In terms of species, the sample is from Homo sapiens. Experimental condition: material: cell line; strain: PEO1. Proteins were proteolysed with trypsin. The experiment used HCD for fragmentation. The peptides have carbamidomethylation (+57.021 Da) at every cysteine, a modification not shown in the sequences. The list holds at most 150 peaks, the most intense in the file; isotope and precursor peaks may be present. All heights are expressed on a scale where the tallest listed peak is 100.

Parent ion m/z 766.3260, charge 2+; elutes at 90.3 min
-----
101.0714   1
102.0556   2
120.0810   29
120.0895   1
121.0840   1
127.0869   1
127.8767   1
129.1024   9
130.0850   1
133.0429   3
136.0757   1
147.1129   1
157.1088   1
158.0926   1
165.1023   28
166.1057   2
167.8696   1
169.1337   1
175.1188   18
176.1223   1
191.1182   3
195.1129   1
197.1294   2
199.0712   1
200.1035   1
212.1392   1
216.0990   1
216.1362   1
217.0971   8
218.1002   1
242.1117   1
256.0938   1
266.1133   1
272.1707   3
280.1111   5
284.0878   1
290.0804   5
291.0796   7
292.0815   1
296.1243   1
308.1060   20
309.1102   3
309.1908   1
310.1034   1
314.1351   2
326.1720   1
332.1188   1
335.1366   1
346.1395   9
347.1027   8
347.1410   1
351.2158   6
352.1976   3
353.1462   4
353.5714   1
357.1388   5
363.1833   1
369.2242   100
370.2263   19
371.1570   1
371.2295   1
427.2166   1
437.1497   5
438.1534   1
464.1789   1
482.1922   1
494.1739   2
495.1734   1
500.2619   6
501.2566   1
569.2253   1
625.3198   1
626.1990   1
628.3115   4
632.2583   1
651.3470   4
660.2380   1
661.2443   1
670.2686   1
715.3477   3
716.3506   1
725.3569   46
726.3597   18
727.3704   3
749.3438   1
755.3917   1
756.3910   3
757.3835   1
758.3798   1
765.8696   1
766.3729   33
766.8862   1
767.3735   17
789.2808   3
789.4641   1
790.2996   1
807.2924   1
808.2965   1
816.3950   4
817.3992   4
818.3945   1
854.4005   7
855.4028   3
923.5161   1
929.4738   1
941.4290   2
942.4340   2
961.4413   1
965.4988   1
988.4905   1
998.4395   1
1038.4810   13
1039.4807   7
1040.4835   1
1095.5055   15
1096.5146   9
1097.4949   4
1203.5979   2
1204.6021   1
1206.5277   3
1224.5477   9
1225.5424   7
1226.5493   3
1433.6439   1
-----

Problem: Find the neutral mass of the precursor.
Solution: It is 1530.637 Da, since (m/z − 1.00728) × 2 gives that value.

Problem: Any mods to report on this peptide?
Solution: No, none to report.

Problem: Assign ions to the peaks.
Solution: 369.2242 y3, 725.3569 y7, 120.0810 imm(F), 308.1060 b2, 370.2263 y3 13C, 726.3597 y7 13C, 175.1188 y1, 1095.5055 y11, 1038.4810 y10, 1096.5146 y11 13C, 1224.5477 y12, 347.1027 internal-CEG, 1225.5424 y12 13C, 1039.4807 y10 13C, 854.4005 y8, 351.2158 y3-H2O, 280.1111 a2, 357.1388 internal-PSGD, 437.1497 b3, 290.0804 internal-CE, 628.3115 y6, 789.2808 b7-H2O, 1226.5493 y12 13C2, 272.1707 y2, 309.1102 b2 13C, 133.0429 imm(C(cam)), 352.1976 y3-NH3, 855.4028 y8 13C, 1206.5277 y12-H2O, 494.1739 b4, 941.4290 y9, 102.0556 imm(E), 314.1351 internal-PSE, 942.4340 y9 13C, 371.2295 y3 13C2, 807.2924 b7, 121.0840 imm(F) 13C, 660.2380 b6-H2O, 1040.4835 y10 13C2, 296.1243 internal-PSE-H2O, 176.1223 y1 13C, 808.2965 b7 13C, 195.1129 internal-PP, 438.1534 b3 13C, 242.1117 internal-GPS, 495.1734 b4 13C, 661.2443 b6-H2O 13C, 371.1570 internal-EGPS, 158.0926 y1-NH3, 157.1088 y1-H2O, 363.1833 y7^2

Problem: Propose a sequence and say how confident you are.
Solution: FCEGPSEPSGDPPR [0.99]

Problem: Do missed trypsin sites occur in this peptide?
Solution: None present.